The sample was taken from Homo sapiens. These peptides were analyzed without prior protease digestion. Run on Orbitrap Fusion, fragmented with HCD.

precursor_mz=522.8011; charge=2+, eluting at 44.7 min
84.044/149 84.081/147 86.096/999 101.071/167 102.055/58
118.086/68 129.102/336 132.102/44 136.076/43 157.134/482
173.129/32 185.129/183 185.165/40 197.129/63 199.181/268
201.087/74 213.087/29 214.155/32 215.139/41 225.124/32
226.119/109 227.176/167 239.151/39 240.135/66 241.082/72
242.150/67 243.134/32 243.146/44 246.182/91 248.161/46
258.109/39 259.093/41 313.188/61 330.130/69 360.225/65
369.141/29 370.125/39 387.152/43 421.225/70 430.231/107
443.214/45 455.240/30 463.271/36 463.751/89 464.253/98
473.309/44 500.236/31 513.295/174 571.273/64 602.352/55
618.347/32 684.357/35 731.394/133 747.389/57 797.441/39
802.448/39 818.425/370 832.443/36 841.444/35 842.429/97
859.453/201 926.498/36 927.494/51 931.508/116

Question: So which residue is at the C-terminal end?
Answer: That is threonine (T).

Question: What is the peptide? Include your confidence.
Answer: ILAEELQKT
Chance of being right: 0.99

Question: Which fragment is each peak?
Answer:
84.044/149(immonium E-H2O) 84.081/147(immonium K-NH3) 86.096/999(immonium L/I) 101.071/167(immonium Q) 102.055/58(y1-H2O)
118.086/68(?) 129.102/336(?) 132.102/44(?) 136.076/43(?) 157.134/482(?)
173.129/32(?) 185.129/183(?) 185.165/40(?) 197.129/63(?) 199.181/268(a2)
201.087/74(?) 213.087/29(?) 214.155/32(?) 215.139/41(?) 225.124/32(?)
226.119/109(?) 227.176/167(b2) 239.151/39(?) 240.135/66(?) 241.082/72(?)
242.150/67(?) 243.134/32(?) 243.146/44(?) 246.182/91(?) 248.161/46(y2)
258.109/39(?) 259.093/41(?) 313.188/61(?) 330.130/69(int AEE) 360.225/65(?)
369.141/29(?) 370.125/39(?) 387.152/43(?) 421.225/70(?) 430.231/107(?)
443.214/45(int LAEE) 455.240/30(?) 463.271/36(b8^2) 463.751/89(?) 464.253/98(?)
473.309/44(?) 500.236/31(int EELQ) 513.295/174(?) 571.273/64(?) 602.352/55(?)
618.347/32(y5) 684.357/35(?) 731.394/133(?) 747.389/57(y6) 797.441/39(b7)
802.448/39(?) 818.425/370(y7) 832.443/36(?) 841.444/35(?) 842.429/97(?)
859.453/201(?) 926.498/36(?) 927.494/51(?) 931.508/116(y8)
Probable second peptide in the scan: AIQEELNKV (2+, m/z 522.29): y1 118.09, b2 185.13, y2 246.18, b3 313.19, y3 360.23, y4 473.31, b5 571.27, y5 602.35, b6 684.36, y6 731.39, y7 859.45, b8 926.50